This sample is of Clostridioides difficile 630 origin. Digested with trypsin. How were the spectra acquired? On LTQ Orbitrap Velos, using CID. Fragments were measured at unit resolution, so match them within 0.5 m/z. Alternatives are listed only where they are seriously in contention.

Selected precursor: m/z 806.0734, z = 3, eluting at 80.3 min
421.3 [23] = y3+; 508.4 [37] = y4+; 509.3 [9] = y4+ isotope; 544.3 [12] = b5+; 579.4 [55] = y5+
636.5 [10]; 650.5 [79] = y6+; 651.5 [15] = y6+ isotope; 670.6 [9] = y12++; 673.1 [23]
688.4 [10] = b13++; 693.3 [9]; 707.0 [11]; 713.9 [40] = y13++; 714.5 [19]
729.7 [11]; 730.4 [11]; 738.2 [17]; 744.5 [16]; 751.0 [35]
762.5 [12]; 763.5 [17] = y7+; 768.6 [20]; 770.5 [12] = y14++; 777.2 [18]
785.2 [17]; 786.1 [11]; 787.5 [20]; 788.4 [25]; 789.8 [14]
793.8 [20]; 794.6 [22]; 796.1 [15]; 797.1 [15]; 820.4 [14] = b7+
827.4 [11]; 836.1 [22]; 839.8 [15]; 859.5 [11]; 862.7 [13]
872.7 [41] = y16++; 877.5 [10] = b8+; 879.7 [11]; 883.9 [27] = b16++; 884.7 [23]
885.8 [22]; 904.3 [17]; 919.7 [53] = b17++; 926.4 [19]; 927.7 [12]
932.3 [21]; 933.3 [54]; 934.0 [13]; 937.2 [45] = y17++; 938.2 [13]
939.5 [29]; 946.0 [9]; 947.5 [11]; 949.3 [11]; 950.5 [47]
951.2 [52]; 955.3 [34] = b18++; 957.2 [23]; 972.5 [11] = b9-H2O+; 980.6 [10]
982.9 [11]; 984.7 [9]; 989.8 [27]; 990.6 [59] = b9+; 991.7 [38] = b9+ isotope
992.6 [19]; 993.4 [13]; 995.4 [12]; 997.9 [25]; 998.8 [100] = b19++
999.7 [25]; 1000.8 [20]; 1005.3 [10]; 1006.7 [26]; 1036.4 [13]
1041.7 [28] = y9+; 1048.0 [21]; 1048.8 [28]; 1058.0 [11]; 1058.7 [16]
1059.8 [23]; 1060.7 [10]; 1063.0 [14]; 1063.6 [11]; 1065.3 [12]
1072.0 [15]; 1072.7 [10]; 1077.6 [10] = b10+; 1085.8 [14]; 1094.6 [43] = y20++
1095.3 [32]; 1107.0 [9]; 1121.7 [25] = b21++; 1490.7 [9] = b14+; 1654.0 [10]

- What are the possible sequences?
  DISDIEFGISQGIDYIAASFVR
Probability correct: 99%
Also possible: none